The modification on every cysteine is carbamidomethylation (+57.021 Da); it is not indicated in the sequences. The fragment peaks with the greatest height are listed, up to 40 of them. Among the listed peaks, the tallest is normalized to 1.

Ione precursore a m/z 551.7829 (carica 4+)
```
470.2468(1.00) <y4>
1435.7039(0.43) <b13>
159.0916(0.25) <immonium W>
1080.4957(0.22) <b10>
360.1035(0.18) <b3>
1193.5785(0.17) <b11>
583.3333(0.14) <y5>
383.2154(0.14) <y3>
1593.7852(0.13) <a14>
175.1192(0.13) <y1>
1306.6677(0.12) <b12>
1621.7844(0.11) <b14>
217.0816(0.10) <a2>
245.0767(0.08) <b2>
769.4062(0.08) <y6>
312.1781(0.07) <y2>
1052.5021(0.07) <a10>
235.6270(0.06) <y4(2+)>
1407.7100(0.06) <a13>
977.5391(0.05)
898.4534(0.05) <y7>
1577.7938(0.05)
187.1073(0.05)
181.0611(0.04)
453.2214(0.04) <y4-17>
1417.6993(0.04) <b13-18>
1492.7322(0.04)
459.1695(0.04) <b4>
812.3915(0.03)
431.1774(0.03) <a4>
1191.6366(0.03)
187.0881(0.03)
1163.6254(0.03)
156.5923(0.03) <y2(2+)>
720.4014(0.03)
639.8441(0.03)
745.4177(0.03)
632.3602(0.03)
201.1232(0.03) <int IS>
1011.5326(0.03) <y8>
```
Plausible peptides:
1) DEDVKEGLGHLLEWISAHR: confident, 99%
Modifications: none
Formula: C97H150N28O31
Error: +0.1 ppm
Explained intensity: 89%
Bond coverage: 12 of 18
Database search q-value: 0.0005
From protein: Decapping nuclease (NEMVEDRAFT_v1g143699, A7T2Z4)
Residues: 56-74
Species: Nematostella vectensis
Order not shown by the fragments: D1-E2, K5-H10

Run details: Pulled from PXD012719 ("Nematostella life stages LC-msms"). The material is from Nematostella vectensis. Protein cleavage by trypsin. Instrument used: Q Exactive. The peak lists were processed by MaxQuant, which moves fragments of known charge to their 1+ m/z.